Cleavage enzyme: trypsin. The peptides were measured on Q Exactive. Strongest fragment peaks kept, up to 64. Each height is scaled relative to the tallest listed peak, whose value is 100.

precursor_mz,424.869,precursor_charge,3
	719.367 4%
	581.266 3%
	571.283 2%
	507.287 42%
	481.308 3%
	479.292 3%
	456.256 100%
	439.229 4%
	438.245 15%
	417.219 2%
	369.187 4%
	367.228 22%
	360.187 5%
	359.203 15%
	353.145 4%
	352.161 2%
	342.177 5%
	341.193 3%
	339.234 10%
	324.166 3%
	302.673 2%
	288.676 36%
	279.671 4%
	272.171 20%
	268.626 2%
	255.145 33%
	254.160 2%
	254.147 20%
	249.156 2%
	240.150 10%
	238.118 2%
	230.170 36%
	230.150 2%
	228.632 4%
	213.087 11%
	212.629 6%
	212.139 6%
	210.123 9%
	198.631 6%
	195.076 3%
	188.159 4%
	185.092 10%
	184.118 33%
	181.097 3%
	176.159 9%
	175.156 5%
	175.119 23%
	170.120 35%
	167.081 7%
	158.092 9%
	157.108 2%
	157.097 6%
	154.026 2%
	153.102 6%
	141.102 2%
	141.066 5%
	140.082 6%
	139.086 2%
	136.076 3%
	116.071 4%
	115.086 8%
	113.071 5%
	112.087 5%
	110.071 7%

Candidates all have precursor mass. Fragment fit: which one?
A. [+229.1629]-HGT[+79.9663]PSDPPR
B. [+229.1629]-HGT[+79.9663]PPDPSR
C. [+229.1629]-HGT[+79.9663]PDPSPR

Answer C: [+229.1629]-HGT[+79.9663]PDPSPR. How many b and y ions match? 6 for A, 6 for B and 9 for C.

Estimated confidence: 99%
Interpreted peaks: 110.071 (imm(H)), 112.087 (imm(R-NH3)), 157.097 (int PS-CO), 157.108 (y1-H2O), 158.092 (y1-NH3), 167.081 (int PS-H2O), 175.119 (y1), 184.118 (b1++), 185.092 (int PS), 212.629 (b2++), 213.087 (int PD), 228.632 (y4++), 230.170 (tag ion), 254.147 (b3-H3PO4++), 254.160 (y2-H2O), 255.145 (y2-NH3), 272.171 (y2), 302.673 (b4-H3PO4++), 339.234 (a1), 341.193 (y3-H2O), 342.177 (y3-NH3), 359.203 (y3), 360.187 (b5-H3PO4++), 367.228 (b1), 438.245 (y4-H2O), 439.229 (y4-NH3), 456.256 (y4), 507.287 (b3-H3PO4), 571.283 (y5), 719.367 (b5-H3PO4)